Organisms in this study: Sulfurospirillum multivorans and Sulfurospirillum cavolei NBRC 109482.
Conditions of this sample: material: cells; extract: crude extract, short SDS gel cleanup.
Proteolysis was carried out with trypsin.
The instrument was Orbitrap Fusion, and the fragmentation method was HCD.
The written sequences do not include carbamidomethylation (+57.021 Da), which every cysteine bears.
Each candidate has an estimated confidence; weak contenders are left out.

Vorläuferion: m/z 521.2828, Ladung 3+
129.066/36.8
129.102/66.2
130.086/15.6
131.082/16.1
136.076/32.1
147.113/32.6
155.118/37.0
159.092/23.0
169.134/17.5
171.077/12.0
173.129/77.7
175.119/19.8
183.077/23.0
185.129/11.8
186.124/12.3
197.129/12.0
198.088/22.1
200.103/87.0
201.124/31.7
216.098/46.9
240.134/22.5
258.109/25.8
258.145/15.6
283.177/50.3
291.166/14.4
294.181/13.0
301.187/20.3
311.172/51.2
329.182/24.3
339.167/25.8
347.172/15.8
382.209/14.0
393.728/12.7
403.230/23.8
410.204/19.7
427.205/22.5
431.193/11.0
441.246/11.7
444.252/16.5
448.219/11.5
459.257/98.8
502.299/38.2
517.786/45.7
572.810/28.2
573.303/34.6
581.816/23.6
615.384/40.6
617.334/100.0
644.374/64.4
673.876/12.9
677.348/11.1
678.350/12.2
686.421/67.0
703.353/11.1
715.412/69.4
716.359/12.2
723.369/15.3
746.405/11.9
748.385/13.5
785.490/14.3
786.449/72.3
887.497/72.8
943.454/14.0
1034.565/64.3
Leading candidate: AGSIAQFTAAGKPSQK
Assignment confidence: 99%
Modified residues: none; Molecular formula: C68H112N20O22; Precursor error: +0.4 ppm; Explained intensity: 69%; Protein's organism: Sulfurospirillum multivorans; Precursor neutral mass: 1560.827 Da
Labelled peaks:
| m/z | ion |
|---|---|
| 147.11 | y(1) |
| 459.26 | y(4) |
| 294.18 | y(5)^2 |
| 644.37 | y(6) |
| 715.41 | y(7) |
| 786.45 | y(8) |
| 393.73 | y(8)^2 |
| 887.50 | y(9) |
| 444.25 | y(9)^2 |
| 1034.57 | y(10) |
| 517.79 | y(10)^2 |
| 581.82 | y(11)^2 |
| 617.33 | y(12)^2 |
| 673.88 | y(13)^2 |
| 129.07 | b(2) |
| 216.10 | b(3) |
| 329.18 | b(4) |
| 129.10 | y(1)-18 |
| 130.09 | y(1)-17 |
| 258.15 | y(2)-17 |
| 441.25 | y(4)-18 |
| 572.81 | y(11)-18^2 |
| 573.30 | y(11)-17^2 |
| 198.09 | b(3)-18 |
| 311.17 | b(4)-18 |
| 382.21 | b(5)-18 |
| 301.19 | a(4) |
| 173.13 | int. SI-28 |
| 185.13 | int. IA |
| 186.12 | int. GK |
| 200.10 | int. AQ |
| 201.12 | int. SI |
| 283.18 | int. GKP |
| 347.17 | int. AQF |
| 448.22 | int. AQFT |